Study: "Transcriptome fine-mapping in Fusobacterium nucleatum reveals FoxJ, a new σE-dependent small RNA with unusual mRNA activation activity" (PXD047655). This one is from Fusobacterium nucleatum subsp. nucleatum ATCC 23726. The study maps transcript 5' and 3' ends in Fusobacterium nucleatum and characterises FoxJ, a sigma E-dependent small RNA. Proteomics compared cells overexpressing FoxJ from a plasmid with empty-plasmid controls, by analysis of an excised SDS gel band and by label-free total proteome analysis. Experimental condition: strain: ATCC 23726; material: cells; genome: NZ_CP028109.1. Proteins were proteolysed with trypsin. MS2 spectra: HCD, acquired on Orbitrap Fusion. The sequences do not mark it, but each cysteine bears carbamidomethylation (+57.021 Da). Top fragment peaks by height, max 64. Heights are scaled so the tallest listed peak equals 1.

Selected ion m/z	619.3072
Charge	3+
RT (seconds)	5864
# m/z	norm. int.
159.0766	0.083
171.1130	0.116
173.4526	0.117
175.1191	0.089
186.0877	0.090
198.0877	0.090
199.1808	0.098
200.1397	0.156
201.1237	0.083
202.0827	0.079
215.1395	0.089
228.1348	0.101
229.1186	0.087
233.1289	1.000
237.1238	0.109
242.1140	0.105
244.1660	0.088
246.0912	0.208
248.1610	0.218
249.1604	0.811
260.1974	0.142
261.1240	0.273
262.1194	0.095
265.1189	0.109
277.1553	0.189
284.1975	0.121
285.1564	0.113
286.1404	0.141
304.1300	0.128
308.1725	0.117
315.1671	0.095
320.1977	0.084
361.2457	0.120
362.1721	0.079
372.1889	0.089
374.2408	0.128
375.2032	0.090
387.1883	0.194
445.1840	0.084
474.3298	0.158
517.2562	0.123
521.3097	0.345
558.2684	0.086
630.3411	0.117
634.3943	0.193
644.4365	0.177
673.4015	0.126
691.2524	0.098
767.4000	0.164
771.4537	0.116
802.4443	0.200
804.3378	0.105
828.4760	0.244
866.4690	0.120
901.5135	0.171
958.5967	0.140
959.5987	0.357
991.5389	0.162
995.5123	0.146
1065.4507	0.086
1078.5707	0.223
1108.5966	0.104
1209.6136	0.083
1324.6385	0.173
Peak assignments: y2 +IK = 260.1974, y3 +N = 374.2408, y4 +F = 521.3097, y5 +I = 634.3943, y6 +H = 771.4537, y7 +G = 828.4760, y8 +Y = 991.5389, y9 +S = 1078.5707, y10 +M = 1209.6136, y11 +D = 1324.6385, b2 +PY = 261.1240, b3 +T = 362.1721, a2 = 233.1289, internal-GID = 286.1404, internal-GHI = 308.1725, internal-IFN = 375.2032, internal-TGID = 387.1883, internal-SYGH = 445.1840
Candidate: PYTGIDMSYGHIFNIK (99%)
Modifications: none | Calculated mass: 1854.8975 Da | Precursor mass error: +1.2 ppm | Matched intensity: 37% | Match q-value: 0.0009 | Protein: Outer membrane autotransporter barrel domain protein (HMPREF0397_1639, D5REK4) | Position in protein: 3324-3339 | Taxon: Fusobacterium nucleatum | Observed mass: 1854.900 Da | Order not shown by the fragments: P1-Y2, G4-I5, I15-K16